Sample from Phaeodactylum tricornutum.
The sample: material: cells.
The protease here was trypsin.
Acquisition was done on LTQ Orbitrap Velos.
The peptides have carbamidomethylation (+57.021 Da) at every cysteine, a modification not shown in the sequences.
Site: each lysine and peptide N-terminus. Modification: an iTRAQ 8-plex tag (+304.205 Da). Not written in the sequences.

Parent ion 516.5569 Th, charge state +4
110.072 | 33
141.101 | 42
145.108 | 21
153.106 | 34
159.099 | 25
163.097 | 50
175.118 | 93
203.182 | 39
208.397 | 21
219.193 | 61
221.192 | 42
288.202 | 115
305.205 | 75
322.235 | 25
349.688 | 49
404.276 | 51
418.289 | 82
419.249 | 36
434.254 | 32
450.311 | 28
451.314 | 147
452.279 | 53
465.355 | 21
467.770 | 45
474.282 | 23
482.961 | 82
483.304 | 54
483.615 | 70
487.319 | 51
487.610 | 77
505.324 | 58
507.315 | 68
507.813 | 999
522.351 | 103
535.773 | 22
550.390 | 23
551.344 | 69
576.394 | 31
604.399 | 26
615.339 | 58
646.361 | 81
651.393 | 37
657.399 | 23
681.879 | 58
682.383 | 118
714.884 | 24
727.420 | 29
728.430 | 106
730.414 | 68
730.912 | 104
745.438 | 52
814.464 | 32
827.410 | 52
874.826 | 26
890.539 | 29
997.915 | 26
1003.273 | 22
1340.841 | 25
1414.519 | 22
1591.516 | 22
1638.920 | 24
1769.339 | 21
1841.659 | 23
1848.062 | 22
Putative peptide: VTVPAGVEDGNKLR
Probability correct: 99%
Calculated monoisotopic mass: 2062.1996 Da
Error: -0.5 ppm
Cleavages seen: 7 of 13
Protein match: Molecular chaperone DnaJ (PTTT1_LOCUS7424, A0A8J9S3G5)
Location: 298-311
Observed mass: 2062.198 Da
Labelled peaks: 175.118 = y1, 288.202 = y2, 404.276 = b1, 487.319 = b2-H2O, 505.324 = b2, 576.394 = a3, 604.399 = b3, 646.361 = y9²⁺, 681.879 = y10²⁺, 730.414 = y11²⁺, 730.912 = y11²⁺ isotope